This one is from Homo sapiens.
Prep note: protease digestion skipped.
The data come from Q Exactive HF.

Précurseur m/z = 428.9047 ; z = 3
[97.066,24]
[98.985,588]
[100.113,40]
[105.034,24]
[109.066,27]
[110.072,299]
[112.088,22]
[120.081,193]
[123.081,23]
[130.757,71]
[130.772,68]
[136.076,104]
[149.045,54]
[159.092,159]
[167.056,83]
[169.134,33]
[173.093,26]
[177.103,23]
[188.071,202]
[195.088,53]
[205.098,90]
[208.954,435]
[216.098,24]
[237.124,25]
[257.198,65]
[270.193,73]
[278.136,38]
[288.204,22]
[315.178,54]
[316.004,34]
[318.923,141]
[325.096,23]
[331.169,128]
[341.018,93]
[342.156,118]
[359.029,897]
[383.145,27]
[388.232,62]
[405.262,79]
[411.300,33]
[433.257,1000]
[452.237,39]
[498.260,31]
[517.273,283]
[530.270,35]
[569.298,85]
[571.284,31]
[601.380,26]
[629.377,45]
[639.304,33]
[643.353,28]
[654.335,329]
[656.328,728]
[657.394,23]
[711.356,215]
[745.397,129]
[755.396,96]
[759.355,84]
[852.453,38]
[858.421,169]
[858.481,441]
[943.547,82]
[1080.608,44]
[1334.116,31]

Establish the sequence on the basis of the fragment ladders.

Precursor neutral mass is 1283.692 Da (m/z 428.9047, charge state 3+).

y series, C-terminal end first, starting from the mass of water plus a proton (19.018):
y1 205.098: +186.080 = W
y2 342.156: +137.058 = H
y3 498.260: +156.104 = R
y4 569.298: +71.038 = A
y5 656.328: +87.030 = S
y6 755.396: +99.068 = V
y7 852.453: +97.057 = P
Between the last y ion and the whole peptide (MH+): 432.25 = a stretch that the mass alone does not identify

b ions in order from the N-terminus, measured from a proton (1.007):
b2 270.193: +269.186 = tentatively L/I + R, order unknown
b3 433.257: +163.064 = Y
b5 629.377: +196.120 = tentatively P + V, order unknown
b ion 943.547: +314.170 = tentatively K + W, order unknown
b ion 1080.608: +137.061 = H
From the last b ion to the whole peptide (MH+, less water): 186.08 = W

These singly charged ions give only part of the sequence: {269.186}YPVSARHW.

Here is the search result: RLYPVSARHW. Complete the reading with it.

RL weighs 269.185, for the gap of 269.186.
The peptide's calculated mass is 1283.689 Da.

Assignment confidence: 0.99
Peak assignments: [(110.072, "imm. H"), (112.088, "imm. R-NH3"), (136.076, "imm. Y"), (159.092, "imm. W"), (205.098, "y1"), (270.193, "b2"), (315.178, "SAR internal"), (342.156, "y2"), (405.262, "a3"), (433.257, "b3"), (452.237, "SARH internal"), (498.260, "y3"), (569.298, "y4"), (601.380, "a5"), (629.377, "b5"), (639.304, "y5-NH3"), (656.328, "y5"), (755.396, "y6"), (852.453, "y7"), (943.547, "b8"), (1080.608, "b9")]